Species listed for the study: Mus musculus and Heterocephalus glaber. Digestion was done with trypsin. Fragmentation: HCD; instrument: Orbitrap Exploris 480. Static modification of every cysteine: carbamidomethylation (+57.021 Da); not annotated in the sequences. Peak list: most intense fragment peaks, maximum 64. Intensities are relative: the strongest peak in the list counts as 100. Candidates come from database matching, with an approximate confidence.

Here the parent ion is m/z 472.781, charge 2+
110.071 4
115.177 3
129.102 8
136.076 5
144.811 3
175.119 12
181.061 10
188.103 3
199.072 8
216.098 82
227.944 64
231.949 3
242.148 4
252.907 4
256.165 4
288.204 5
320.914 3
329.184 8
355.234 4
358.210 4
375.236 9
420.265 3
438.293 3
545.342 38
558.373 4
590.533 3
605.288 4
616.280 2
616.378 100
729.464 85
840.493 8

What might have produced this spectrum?
SQIAAVLSR
Certainty: confident

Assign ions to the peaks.
175.119 y1 | 188.103 a2 | 199.072 b2-NH3 | 216.098 b2 | 242.148 int. QI | 256.165 int. IAA | 329.184 b3 | 355.234 int. IAAV | 358.210 y3-NH3 | 375.236 y3 | 545.342 y5 | 616.378 y6 | 729.464 y7 | 840.493 y8-NH3

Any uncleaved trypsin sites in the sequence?
Count: 0.

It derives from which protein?
Protein piccolo (Pclo, A0AAX6SNS5, Heterocephalus glaber), residues 28 to 36.

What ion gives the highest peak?
The peak at m/z 616.378 is assigned to y6, which represents the last 6 residues (AAVLSR), charge 1+.